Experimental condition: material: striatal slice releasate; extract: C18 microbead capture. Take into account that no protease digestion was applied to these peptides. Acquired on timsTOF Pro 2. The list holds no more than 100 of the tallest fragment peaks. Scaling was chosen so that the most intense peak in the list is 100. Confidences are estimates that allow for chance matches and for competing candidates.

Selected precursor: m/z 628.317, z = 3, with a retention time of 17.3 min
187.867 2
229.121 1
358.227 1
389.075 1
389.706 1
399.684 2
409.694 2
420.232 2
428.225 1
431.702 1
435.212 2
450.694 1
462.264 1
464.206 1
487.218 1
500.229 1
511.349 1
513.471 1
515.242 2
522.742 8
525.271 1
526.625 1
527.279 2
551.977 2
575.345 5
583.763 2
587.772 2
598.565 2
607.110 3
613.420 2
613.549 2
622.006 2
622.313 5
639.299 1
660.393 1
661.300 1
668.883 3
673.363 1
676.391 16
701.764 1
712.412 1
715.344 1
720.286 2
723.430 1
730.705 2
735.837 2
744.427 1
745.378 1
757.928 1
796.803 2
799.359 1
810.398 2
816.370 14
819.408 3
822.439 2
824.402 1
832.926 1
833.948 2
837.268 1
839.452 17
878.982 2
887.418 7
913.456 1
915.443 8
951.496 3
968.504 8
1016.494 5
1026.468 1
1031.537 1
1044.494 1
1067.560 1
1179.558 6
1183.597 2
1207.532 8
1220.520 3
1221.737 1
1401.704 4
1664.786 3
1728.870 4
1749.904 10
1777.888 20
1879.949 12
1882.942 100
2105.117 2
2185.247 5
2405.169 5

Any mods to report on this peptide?
Reportable modification: yes; acetylation on the N-terminus.

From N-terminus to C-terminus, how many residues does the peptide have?
16 residues.

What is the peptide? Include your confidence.
[+42.0106]-SRKASEDVEYTLRSLS [0.98]

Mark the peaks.
y4 = 462.264, y5 = 575.345, y6 = 676.391, y7 = 839.452, y7²⁺ = 420.232, y8 = 968.504, y9 = 1067.560, b7 = 816.370, b8 = 915.443, b9 = 1044.494, b9²⁺ = 522.742, b10 = 1207.532, b14 = 1664.786, b14²⁺ = 832.926, b15 = 1777.888, y7-NH3 = 822.439, y8-NH3 = 951.496, y9-H2O²⁺ = 525.271, b7-NH3 = 799.359, b7-H2O²⁺ = 399.684, b9-H2O = 1026.468, b14-NH3²⁺ = 824.402, a9 = 1016.494, a10 = 1179.558, a15 = 1749.904, precursor-H2O³⁺ = 622.313, precursor = 1882.942

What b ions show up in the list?
b7, b8, b9, b10, b14 and b15.

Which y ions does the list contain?
y4, y5, y6, y7, y8 and y9.

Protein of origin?
Proton myo-inositol cotransporter (Slc2a13, Q921A2), residues 2 to 17.